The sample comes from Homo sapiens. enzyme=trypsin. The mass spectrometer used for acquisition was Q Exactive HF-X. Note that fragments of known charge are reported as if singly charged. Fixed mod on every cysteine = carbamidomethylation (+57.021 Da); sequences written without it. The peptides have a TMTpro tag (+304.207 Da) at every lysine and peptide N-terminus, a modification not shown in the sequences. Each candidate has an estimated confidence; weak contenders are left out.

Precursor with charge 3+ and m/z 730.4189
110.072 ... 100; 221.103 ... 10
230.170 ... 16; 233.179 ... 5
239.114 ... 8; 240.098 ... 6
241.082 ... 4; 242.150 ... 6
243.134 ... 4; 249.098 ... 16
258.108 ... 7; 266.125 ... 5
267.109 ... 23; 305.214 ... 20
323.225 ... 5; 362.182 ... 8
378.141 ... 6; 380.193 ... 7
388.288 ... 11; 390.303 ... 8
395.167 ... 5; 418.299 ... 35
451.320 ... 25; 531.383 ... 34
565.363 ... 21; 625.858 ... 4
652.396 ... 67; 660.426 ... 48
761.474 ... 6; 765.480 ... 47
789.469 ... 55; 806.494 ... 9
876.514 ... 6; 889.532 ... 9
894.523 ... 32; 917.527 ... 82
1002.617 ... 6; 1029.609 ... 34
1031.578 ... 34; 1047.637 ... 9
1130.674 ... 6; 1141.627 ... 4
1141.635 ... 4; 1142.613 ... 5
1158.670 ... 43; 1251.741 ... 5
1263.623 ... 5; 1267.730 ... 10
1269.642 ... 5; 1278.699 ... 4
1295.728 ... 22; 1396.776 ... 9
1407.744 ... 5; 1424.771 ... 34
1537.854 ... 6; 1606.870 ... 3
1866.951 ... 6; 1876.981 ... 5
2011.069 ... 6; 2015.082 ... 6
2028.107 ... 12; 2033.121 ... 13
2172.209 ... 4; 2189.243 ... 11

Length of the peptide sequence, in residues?
Peptide length = 13 residues.

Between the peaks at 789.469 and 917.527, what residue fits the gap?
The peaks are 128.058 apart, matching glutamine (Q) with residue mass 128.059.

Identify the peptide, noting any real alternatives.
LLEEQLQHEISNK 0.99

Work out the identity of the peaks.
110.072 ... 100 [H immonium]; 221.103 ... 10 [unknown]
230.170 ... 16 [unknown]; 233.179 ... 5 [unknown]
239.114 ... 8 [internal HE-CO]; 240.098 ... 6 [internal EQ-H2O]
241.082 ... 4 [unknown]; 242.150 ... 6 [internal QL]
243.134 ... 4 [internal LE]; 249.098 ... 16 [internal HE-H2O]
258.108 ... 7 [internal EQ]; 266.125 ... 5 [internal QH]
267.109 ... 23 [internal HE]; 305.214 ... 20 [tag ion]
323.225 ... 5 [unknown]; 362.182 ... 8 [internal HEI-H2O]
378.141 ... 6 [unknown]; 380.193 ... 7 [internal HEI]
388.288 ... 11 [unknown]; 390.303 ... 8 [a1]
395.167 ... 5 [internal QHE]; 418.299 ... 35 [b1]
451.320 ... 25 [y1]; 531.383 ... 34 [b2]
565.363 ... 21 [y2]; 625.858 ... 4 [unknown]
652.396 ... 67 [y3]; 660.426 ... 48 [b3]
761.474 ... 6 [a4]; 765.480 ... 47 [y4]
789.469 ... 55 [b4]; 806.494 ... 9 [unknown]
876.514 ... 6 [y5-H2O]; 889.532 ... 9 [a5]
894.523 ... 32 [y5]; 917.527 ... 82 [b5]
1002.617 ... 6 [unknown]; 1029.609 ... 34 [unknown]
1031.578 ... 34 [y6]; 1047.637 ... 9 [unknown]
1130.674 ... 6 [a7]; 1141.627 ... 4 [y7-H2O]
1141.635 ... 4 [b7-NH3]; 1142.613 ... 5 [y7-NH3]
1158.670 ... 43 [b7]; 1251.741 ... 5 [unknown]
1263.623 ... 5 [unknown]; 1267.730 ... 10 [a8]
1269.642 ... 5 [unknown]; 1278.699 ... 4 [b8-NH3]
1295.728 ... 22 [b8]; 1396.776 ... 9 [a9]
1407.744 ... 5 [b9-NH3]; 1424.771 ... 34 [b9]
1537.854 ... 6 [b10]; 1606.870 ... 3 [b11-H2O]
1866.951 ... 6 [unknown]; 1876.981 ... 5 [unknown]
2011.069 ... 6 [unknown]; 2015.082 ... 6 [unknown]
2028.107 ... 12 [unknown]; 2033.121 ... 13 [unknown]
2172.209 ... 4 [unknown]; 2189.243 ... 11 [prec]

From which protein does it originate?
Kinectin (KTN1, Q86UP2), residues 684 to 696.

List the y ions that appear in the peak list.
y1, y2, y3, y4, y5 and y6.